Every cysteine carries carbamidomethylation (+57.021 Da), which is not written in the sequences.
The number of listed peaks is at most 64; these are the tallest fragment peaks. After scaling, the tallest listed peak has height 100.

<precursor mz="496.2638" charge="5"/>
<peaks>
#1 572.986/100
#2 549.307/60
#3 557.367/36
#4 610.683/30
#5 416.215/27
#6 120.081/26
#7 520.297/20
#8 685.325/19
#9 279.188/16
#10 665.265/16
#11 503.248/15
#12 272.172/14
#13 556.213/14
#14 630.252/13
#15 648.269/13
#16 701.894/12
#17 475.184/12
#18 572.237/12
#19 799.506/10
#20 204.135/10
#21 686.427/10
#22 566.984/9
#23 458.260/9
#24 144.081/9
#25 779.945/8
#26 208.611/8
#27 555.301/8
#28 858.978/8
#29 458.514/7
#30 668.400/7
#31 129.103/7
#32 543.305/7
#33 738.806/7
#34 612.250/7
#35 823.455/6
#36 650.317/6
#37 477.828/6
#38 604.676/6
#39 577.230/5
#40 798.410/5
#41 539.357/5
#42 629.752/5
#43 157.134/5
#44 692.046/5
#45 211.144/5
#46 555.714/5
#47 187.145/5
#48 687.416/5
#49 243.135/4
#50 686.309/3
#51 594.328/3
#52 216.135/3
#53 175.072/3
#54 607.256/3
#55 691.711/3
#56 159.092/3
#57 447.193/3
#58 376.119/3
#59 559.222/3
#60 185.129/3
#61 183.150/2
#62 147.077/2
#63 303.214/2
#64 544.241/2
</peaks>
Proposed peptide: SSVMDGAIASGVSKFATLSLHDRK 90%
Mods: none
Theoretical neutral mass: 2476.2744 Da
Precursor error: +3.3 ppm
Explained intensity: 50%
Cleavages seen: 11 of 23
Source protein: WD repeat-containing protein 20 (WDR20, Q8TBZ3)
Protein's organism: Homo sapiens
Stretches of unproven order: V3-M4, D5-G6, G11-V12, S13-K14, F15-L20, H21-D22, R23-K24
Marked peaks: {"y2 +RK": 303.214, "y4 +HD": 555.301, "y10 2+": 594.328, "y12 2+ +SK": 701.894, "y14 2+ +GV": 779.945, "y14 3+": 520.297, "y15 2+ +S": 823.455, "y15 3+": 549.307, "y16 2+ +A": 858.978, "y16 3+": 572.986, "y17 3+ +I": 610.683, "y20 3+ +DGA": 691.711, "b2 +SS": 175.072, "b6": 577.230, "b7 +A": 648.269, "y1-H2O": 129.103, "b6-H2O": 559.222, "b7-H2O": 630.252, "a2": 147.077, "internal-AI-CO": 157.134, "internal-AI": 185.129, "internal-SK": 216.135, "F immonium": 120.081, "y20 3+ isotope": 692.046}

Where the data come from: The analysed material came from Homo sapiens. The proteins underwent trypsin digestion. The peptide ions were fragmented by HCD.